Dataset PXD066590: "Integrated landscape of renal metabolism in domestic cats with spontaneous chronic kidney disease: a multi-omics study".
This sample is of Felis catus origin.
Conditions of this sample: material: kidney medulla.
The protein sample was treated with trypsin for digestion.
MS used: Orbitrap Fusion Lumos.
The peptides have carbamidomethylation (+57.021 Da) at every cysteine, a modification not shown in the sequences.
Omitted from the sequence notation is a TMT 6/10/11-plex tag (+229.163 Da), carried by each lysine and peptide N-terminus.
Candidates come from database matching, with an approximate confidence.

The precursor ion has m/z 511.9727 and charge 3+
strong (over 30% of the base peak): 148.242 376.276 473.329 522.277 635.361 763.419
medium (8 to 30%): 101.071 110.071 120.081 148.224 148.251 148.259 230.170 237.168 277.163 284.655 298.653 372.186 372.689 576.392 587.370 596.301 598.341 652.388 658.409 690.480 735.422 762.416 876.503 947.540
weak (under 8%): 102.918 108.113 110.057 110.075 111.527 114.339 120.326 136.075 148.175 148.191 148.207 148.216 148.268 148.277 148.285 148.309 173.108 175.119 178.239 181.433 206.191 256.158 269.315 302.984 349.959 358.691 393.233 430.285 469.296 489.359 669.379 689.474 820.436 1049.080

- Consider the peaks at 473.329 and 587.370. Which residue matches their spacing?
  Gap: 114.041 | Match: asparagine (N) | Residue mass: 114.043

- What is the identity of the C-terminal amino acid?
  Lysine [K].

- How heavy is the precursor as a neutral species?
  Using (m/z − 1.00728) × 3, the mass is 1532.896 Da.

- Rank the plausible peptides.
  YELQLANPK
Reliability: high

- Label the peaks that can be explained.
  immonium Q (101.071) | immonium Y (136.075) | intact tag (230.170) | y2(2+) (237.168) | y1 (376.276) | b1 (393.233) | y2 (473.329) | b2 (522.277) | y3 (587.370) | b3 (635.361) | y4 (658.409) | a4 (735.422) | b4 (763.419) | b5 (876.503) | b6 (947.540)

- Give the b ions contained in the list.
  b1, b2, b3, b4, b5 and b6.

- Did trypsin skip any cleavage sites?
  None were missed.